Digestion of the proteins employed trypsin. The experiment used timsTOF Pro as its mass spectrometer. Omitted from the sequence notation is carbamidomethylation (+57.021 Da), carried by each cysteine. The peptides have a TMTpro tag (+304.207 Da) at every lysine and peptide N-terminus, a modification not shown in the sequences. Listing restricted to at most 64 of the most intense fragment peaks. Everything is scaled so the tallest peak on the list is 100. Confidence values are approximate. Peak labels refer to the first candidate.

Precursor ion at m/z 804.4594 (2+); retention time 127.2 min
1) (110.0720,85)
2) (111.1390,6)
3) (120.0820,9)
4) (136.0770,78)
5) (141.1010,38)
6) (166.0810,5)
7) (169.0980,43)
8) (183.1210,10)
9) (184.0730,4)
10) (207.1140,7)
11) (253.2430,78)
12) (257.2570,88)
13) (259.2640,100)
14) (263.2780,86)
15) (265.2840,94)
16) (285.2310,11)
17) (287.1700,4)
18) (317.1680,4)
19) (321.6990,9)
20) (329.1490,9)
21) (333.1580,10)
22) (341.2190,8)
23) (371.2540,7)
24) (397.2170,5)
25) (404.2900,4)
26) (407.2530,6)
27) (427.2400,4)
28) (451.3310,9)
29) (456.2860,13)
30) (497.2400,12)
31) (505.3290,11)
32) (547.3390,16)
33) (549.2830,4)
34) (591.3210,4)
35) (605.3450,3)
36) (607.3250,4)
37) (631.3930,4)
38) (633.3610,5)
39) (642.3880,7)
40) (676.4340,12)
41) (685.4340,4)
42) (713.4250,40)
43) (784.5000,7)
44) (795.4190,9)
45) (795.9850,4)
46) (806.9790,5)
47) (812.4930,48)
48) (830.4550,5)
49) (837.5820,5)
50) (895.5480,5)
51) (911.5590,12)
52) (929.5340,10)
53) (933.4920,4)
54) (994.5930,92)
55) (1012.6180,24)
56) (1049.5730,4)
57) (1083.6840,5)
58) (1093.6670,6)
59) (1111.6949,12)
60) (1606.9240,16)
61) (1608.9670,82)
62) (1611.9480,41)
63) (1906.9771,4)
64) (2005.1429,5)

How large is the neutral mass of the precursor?
M = (m/z − 1.00728) × 2 = 1606.904 Da.

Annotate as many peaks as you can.
- 329.15: y2
- 497.24: y4
- 404.29: b1
- 505.33: b2
- 642.39: b3
- 713.43: b4
- 812.49: b5
- 911.56: b6
- 456.29: b6 2+
- 1012.62: b7
- 1111.69: b8
- 994.59: b7-H2O
- 1093.67: b8-H2O
- 547.34: b8-H2O 2+
- 631.39: b10-H2O 2+
- 685.43: a4
- 784.50: a5
- 1083.68: a8
- 110.07: Imm-H
- 120.08: Imm-F
- 136.08: Imm-Y

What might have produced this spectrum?
VTHAVVTVPAYF - near certain

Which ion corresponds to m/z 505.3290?
mz=505.3290; ion=b2; description=the first 2 residues (VT), charge 1+

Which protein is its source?
Endoplasmic reticulum chaperone BiP (HSPA5, G3I8R9), residues 165 to 176; the same sequence is also encoded elsewhere (other genes: 2).

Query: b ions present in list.
b1, b2, b3, b4, b5, b6, b7 and b8.

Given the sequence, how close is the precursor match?
The error is -0.1 ppm, given a calculated m/z of 804.4595.